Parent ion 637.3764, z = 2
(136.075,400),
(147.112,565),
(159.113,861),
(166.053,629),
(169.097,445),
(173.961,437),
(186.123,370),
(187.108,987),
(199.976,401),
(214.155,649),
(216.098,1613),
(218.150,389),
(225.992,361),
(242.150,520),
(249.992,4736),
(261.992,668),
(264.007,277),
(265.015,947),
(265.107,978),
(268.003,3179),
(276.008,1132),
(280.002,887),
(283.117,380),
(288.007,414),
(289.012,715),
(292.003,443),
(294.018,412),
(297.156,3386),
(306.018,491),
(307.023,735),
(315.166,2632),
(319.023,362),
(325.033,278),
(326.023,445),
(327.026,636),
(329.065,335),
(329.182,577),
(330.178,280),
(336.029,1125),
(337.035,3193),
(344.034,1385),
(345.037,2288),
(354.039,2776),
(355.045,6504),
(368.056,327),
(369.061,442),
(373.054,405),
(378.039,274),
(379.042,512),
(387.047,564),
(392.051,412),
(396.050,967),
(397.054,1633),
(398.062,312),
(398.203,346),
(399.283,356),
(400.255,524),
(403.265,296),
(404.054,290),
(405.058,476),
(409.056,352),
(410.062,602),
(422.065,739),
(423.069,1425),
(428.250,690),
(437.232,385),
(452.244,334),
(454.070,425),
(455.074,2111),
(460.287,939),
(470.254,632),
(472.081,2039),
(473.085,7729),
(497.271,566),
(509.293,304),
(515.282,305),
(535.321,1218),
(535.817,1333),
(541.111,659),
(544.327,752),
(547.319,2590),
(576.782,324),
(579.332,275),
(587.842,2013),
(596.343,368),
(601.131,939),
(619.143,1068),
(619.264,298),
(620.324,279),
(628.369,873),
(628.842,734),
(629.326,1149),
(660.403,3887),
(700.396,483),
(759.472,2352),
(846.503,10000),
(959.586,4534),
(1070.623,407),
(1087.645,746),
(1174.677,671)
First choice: VSQISVLSGGKAK
Estimated confidence: very high
Close rivals: none
Modified residues: none | Molecular formula: C55H100N16O18 | From protein: Actin-related protein 2/3 complex subunit 1B (ARPC1B, O15143) | Protein's organism: Homo sapiens | Residues whose order the peaks leave open: G10-K11
Peak labels:
| m/z | ion |
|---|---|
| 147.11 | y1 |
| 159.11 | a2 |
| 169.10 | b2-H2O |
| 187.11 | b2 |
| 218.15 | y2 |
| 297.16 | b3-H2O |
| 315.17 | b3 |
| 329.18 | internal SQI |
| 330.18 | internal SGGK |
| 400.26 | a4 |
| 403.27 | y4 |
| 428.25 | b4 |
| 460.29 | y5 |
| 497.27 | b5-H2O |
| 515.28 | b5 |
| 535.32 | y11-H2O++ |
| 535.82 | y11-NH3++ |
| 544.33 | y11++ |
| 547.32 | y6 |
| 579.33 | y12-NH3++ |
| 587.84 | y12++ |
| 596.34 | b6-H2O |
| 628.37 | parent-H2O++ |
| 660.40 | y7 |
| 759.47 | y8 |
| 846.50 | y9 |
| 959.59 | y10 |
| 1070.62 | y11-NH3 |
| 1087.65 | y11 |
| 1174.68 | y12 |

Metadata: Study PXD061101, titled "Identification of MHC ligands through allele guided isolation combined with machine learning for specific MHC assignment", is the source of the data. This one is from Homo sapiens. Experimental condition: strain: LP-1; material: cell line MHC class I immunopeptides; extract: 35% acetonitrile C18 elution. Sample preparation did not include digestion with a protease. Peptides were fragmented with HCD and the spectra were recorded on Q Exactive.